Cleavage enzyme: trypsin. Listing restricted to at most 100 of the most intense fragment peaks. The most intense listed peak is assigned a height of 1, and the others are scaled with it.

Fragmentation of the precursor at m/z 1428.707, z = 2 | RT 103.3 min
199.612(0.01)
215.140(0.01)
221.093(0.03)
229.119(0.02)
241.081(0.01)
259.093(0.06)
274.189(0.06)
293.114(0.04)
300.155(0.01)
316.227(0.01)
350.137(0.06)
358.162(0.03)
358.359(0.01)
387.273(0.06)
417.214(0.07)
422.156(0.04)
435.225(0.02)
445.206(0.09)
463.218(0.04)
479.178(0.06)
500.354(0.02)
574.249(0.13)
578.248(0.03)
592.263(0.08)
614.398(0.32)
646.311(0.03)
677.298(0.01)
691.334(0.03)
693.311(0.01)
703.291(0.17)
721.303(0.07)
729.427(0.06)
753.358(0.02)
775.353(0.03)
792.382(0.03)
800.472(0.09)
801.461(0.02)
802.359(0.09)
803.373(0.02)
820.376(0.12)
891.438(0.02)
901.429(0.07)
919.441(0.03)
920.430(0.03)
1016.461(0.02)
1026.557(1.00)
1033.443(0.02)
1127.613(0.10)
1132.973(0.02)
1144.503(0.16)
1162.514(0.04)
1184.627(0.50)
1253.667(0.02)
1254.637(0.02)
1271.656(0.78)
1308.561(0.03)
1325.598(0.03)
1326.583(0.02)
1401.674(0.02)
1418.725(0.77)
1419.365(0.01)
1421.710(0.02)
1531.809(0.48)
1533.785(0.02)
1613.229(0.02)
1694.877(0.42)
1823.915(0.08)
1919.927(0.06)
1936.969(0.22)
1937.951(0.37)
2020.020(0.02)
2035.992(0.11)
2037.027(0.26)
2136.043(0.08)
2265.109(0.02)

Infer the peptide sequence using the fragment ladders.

The uncharged mass of the precursor at m/z 1428.707 (2+) is 2855.399 Da.

Take water plus a proton (19.018) as the start and read the y series from the C-terminus:
y2 274.189: +255.171 = a gap, perhaps R + V
y3 387.273: +113.084 = L/I
y4 500.354: +113.081 = L/I
y5 614.398: +114.044 = N
y6 729.427: +115.029 = D
y7 800.472: +71.045 = A
y9 1026.557: +226.085 = a gap, perhaps E + P
y10 1127.613: +101.056 = T
y11 1184.627: +57.014 = G
y12 1271.656: +87.029 = S
y13 1418.725: +147.069 = F
y14 1531.809: +113.084 = L/I
y15 1694.877: +163.068 = Y
y16 1823.915: +129.038 = E
y17 1937.951: +114.036 = N
y18 2037.027: +99.076 = V
Final y -> MH+: 819.38 = a stretch that the mass alone does not identify

b-ion series, N-terminus onward, starting at 1.007 (a proton):
b 300.155: +299.148 = a gap, perhaps L/I + W
b 463.218: +163.063 = Y
b 592.263: +129.045 = E
b 721.303: +129.040 = E
b 820.376: +99.073 = V
b 919.441: +99.065 = V
b 1162.514: +243.073 = a gap, perhaps D + Q, or E + N

Sequence with mass gaps: [gap 299.148]YEEVVNEYLFSGT[gap 226.085]ADNLL[gap 255.171]. Read L as L or I.

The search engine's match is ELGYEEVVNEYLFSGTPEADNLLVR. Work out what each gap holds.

The gap of 299.148 is ELG, calculated 299.148.
The gap of 226.085 is PE, calculated 226.095.
The gap of 255.171 is VR, calculated 255.170.
Calculated mass 2855.387 Da; observed 2855.399 Da.

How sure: 99%
What each peak is: 215.140: a2, 221.093: internal GY, 229.119: internal EV, 241.081: internal EE-H2O, 259.093: internal EE, 274.189: y2, 293.114: internal YE, 300.155: b3, 350.137: internal GYE, 358.162: internal EEV, 387.273: y3, 422.156: internal YEE, 435.225: a4, 445.206: b4-H2O, 463.218: b4, 479.178: internal GYEE, 500.354: y4, 574.249: b5-H2O, 592.263: b5, 614.398: y5, 693.311: a6, 703.291: b6-H2O, 721.303: b6, 729.427: y6, 792.382: a7, 800.472: y7, 802.359: b7-H2O, 820.376: b7, 901.429: b8-H2O, 919.441: b8, 1016.461: b9-NH3, 1026.557: y9, 1127.613: y10, 1144.503: b10-H2O, 1162.514: b10, 1184.627: y11, 1254.637: y12-NH3, 1271.656: y12, 1308.561: b11-NH3, 1325.598: b11, 1418.725: y13, 1531.809: y14, 1694.877: y15, 1823.915: y16, 1919.927: y17-H2O, 1937.951: y17, 2020.020: y18-NH3, 2037.027: y18, 2265.109: y20